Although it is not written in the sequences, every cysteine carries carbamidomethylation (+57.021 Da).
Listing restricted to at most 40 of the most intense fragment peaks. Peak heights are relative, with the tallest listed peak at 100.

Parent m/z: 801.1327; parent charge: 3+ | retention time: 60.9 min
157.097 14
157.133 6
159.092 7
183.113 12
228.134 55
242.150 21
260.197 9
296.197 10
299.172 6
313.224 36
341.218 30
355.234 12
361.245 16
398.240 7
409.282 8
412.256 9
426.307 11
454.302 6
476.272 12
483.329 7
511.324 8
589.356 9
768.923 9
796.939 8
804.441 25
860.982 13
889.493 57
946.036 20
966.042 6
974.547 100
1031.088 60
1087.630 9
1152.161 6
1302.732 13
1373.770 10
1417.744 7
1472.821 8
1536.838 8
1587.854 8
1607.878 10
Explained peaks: b2 157.097; b3 228.134; internal GAI 242.150; y2 260.197; a4 313.224; b4 341.218; internal GAIL 355.234; y3 361.245; a5 426.307; b5 454.302; y4 476.272; a6 483.329; b6 511.324; y5 589.356; y14++ 768.923; y15++ 804.441; y16++ 860.982; y17++ 889.493; y18++ 946.036; y19-NH3++ 966.042; y19++ 974.547; y20++ 1031.088; y21++ 1087.630; y12 1302.732; y13 1373.770; y14 1536.838; y15 1607.878
Leading candidate: VGAILGLGIAYAGSNRSIVIDTLK, near certain
Mass error: +0.9 ppm | Matched intensity: 85% | Bonds covered: 15 of 23 | Protein match: 26S proteasome non-ATPase regulatory subunit 2 (Rpn1, Q9VW54) | Protein positions: 475-498 | Taxon: Drosophila melanogaster

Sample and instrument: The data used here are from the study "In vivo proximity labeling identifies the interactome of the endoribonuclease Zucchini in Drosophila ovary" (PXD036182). Source species: Drosophila melanogaster. The sample: material: ovary; genotype: transgenic Zucchini-TurboID; treatment: bait: Zucchini-TurboID; extract: streptavidin-enriched biotinylated peptides. Enzyme: trypsin. Fragmentation by HCD; spectra measured on Orbitrap Eclipse.